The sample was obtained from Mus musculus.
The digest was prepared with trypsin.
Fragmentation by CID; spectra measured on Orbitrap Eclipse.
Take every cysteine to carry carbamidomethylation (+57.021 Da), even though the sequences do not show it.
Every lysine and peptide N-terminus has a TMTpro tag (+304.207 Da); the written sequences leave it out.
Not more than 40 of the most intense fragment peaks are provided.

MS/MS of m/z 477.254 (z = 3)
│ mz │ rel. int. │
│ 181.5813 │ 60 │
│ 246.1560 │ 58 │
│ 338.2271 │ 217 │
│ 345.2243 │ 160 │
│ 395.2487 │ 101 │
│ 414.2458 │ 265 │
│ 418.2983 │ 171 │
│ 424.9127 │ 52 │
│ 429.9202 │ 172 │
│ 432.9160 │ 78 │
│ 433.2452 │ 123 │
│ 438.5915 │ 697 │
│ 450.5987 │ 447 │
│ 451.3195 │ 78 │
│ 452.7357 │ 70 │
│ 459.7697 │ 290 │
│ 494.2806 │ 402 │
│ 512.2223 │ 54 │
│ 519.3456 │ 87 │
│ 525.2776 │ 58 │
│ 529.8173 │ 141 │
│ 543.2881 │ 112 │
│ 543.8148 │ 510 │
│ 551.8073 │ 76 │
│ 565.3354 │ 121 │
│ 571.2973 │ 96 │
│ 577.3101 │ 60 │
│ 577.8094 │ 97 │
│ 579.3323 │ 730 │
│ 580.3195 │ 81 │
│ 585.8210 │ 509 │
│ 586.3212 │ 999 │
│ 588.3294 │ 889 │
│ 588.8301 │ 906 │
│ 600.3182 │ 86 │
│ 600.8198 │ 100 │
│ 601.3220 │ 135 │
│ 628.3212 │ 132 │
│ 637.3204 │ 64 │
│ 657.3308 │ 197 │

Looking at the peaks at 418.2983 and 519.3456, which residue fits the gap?
Peak-to-peak difference 101.0473; matches threonine (T), residue mass 101.0477.

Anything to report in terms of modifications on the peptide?
Yes. Present: phosphorylation on S6.

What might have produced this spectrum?
LTRNES(ph)VAR [99%]

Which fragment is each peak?
y2 246.1560; y3 345.2243; y4 512.2223; b1 418.2983; b2 519.3456; b3^2 338.2271; b4^2 395.2487; b5^2 459.7697; b8^2 628.3212; y4-H3PO4 414.2458; y5-H3PO4 543.2881; y6-H3PO4 657.3308; b6-H3PO4^2 494.2806; b7-H3PO4^2 543.8148; b8-H3PO4^2 579.3323

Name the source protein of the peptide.
[F-actin]-monooxygenase MICAL3 (Mical3, Q8CJ19), residues 512 to 520.